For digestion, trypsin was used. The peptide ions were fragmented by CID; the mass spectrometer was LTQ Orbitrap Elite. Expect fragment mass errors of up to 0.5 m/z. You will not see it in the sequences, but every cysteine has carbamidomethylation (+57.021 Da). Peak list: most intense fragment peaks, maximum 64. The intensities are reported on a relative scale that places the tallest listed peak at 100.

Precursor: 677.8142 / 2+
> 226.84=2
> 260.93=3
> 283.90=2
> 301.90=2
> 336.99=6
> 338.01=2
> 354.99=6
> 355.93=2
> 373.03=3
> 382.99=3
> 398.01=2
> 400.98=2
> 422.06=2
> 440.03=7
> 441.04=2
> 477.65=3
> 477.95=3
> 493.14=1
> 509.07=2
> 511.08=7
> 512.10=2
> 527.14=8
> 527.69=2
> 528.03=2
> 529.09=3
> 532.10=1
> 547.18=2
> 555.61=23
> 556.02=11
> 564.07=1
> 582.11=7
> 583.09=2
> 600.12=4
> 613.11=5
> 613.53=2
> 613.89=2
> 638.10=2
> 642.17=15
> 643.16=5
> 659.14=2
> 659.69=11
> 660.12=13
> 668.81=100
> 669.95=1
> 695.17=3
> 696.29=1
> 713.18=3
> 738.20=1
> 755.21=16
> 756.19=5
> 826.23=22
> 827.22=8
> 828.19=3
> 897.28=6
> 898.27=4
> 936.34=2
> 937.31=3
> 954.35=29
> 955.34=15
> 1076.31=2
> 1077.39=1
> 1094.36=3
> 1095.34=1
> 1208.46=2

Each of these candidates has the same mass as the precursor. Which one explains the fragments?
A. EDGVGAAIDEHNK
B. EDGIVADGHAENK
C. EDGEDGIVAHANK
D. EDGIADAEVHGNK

Option A: EDGVGAAIDEHNK. The counts of b and y ions that match are 19 for A, 7 for B, 8 for C and 7 for D.

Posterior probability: 0.99
Peak assignments: {"b2-H2O+": 226.84, "y2+": 260.93, "b3+": 301.90, "a4+": 373.03, "b4-H2O+": 382.99, "y3+": 398.01, "b5-H2O+": 440.03, "b5-H2O+ isotope": 441.04, "y9++": 477.65, "b6-H2O+": 511.08, "y4+": 527.14, "b6+": 529.09, "y11++": 555.61, "b7-H2O+": 582.11, "b7-H2O+ isotope": 583.09, "b7+": 600.12, "y12++": 613.11, "y5+": 642.17, "y5+ isotope": 643.16, "precursor-H2O++": 668.81, "b8-H2O+": 695.17, "b8-H2O+ isotope": 696.29, "b8+": 713.18, "y6+": 755.21, "y6+ isotope": 756.19, "y7+": 826.23, "y7+ isotope": 827.22, "y8+": 897.28, "y8+ isotope": 898.27, "y9-NH3+": 937.31, "y9+": 954.35, "y9+ isotope": 955.34, "b11+": 1094.36, "b11+ isotope": 1095.34}